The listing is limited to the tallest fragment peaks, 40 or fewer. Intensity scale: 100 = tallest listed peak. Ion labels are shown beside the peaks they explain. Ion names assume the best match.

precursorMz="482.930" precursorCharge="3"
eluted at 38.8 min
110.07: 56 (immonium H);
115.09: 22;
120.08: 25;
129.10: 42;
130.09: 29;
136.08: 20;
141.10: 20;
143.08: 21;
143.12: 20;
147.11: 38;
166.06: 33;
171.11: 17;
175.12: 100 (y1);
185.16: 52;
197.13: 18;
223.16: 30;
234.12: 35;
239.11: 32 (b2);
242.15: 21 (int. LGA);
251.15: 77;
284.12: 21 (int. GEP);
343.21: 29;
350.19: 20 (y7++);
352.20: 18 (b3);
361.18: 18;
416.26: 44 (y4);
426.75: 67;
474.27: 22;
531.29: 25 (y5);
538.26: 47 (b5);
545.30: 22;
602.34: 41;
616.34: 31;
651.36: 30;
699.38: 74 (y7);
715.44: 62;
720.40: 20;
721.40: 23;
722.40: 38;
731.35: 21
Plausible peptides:
- THLGEPLPADLGAR - 99%
Matched intensity: 33%
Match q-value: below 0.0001
Observed mass: 1445.768 Da

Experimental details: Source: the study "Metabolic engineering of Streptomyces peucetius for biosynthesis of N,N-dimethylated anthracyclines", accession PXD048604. Sample from Streptomyces peucetius subsp. caesius. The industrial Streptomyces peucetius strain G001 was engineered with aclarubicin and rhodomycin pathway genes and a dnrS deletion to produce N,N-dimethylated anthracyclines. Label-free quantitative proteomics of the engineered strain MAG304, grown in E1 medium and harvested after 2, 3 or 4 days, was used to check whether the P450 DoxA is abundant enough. Proteolysis: trypsin. Recorded with HCD fragmentation (instrument: Q Exactive HF).